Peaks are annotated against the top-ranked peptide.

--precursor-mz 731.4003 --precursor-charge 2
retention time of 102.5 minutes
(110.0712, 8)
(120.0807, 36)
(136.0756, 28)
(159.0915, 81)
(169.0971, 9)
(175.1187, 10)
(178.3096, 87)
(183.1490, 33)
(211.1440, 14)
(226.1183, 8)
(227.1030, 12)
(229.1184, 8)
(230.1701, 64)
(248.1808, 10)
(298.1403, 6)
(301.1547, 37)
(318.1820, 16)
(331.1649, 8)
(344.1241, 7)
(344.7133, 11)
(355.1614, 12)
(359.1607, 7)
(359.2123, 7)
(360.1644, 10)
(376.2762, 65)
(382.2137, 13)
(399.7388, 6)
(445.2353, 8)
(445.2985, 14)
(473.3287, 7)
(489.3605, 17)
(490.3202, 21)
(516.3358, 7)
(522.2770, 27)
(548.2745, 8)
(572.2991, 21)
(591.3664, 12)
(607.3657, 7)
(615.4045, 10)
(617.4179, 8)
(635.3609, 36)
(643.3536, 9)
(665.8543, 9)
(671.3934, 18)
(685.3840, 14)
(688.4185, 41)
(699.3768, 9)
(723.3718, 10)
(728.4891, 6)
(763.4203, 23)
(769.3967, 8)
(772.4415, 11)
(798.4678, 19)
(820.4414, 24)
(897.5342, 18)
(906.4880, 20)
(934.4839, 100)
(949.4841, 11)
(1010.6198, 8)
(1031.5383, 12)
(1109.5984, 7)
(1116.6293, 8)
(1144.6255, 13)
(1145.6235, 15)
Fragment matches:
  318.1820 y2
  699.3768 y6
  359.2123 b1
  522.2770 b2
  635.3609 b3
  763.4203 b4
  820.4414 b5
  934.4839 b6
  1031.5383 b7
  1144.6255 b8
  607.3657 a3
  906.4880 a6
  1116.6293 a8
  136.0756 immonium Y
  159.0915 immonium W
  230.1701 whole tag
  1145.6235 b8 13C
Interpretation: [TMT6plex]-EYLQGNPLWL
Estimated confidence: 0.99
Other possibilities: none
PTMs: a TMT 6/10/11-plex tag on the N-terminus | Theoretical neutral mass: 1460.7867 Da | Intensity explained: 40% | Order not fixed by the main ion series: W9-L10

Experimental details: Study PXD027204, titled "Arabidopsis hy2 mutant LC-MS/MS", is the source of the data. Sampled organism(s): Arabidopsis thaliana. Recorded for this sample: strain: Col-4; material: seedlings; genotype: wild type; medium: half-strength Murashige and Skoog, 1% sucrose, agar; fraction: 5. Protease for the digest: trypsin. The peptide ions were fragmented by HCD; the mass spectrometer was Orbitrap Fusion Lumos.